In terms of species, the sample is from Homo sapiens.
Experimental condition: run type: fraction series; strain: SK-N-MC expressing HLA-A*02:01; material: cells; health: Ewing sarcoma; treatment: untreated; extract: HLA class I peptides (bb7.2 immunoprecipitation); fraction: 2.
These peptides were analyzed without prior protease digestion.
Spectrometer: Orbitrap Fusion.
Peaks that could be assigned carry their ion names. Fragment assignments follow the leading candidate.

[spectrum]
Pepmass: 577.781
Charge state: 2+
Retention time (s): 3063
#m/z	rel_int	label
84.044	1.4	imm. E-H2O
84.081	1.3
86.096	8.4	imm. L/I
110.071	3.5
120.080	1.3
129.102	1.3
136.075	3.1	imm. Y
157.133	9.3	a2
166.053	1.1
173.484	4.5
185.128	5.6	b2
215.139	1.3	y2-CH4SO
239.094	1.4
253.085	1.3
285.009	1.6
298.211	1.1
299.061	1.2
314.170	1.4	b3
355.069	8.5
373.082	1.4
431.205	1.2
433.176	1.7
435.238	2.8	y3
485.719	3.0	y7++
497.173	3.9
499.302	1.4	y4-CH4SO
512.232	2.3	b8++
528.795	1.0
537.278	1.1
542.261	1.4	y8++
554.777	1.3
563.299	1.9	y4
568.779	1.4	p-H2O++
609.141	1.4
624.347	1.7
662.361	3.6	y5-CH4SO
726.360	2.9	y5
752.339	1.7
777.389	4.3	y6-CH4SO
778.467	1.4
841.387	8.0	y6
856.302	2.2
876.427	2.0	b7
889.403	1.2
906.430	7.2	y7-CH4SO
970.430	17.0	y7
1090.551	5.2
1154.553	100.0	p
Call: ALEDYQRM(ox)L
Match probability: 0.99
Modifications: oxidation on M8; Calculated monoisotopic mass: 1153.5438 Da; Intensity explained: 78%; Protein match: mRNA export factor GLE1 (GLE1, Q53GS7); Measured neutral mass: 1153.547 Da; Stretches of unproven order: none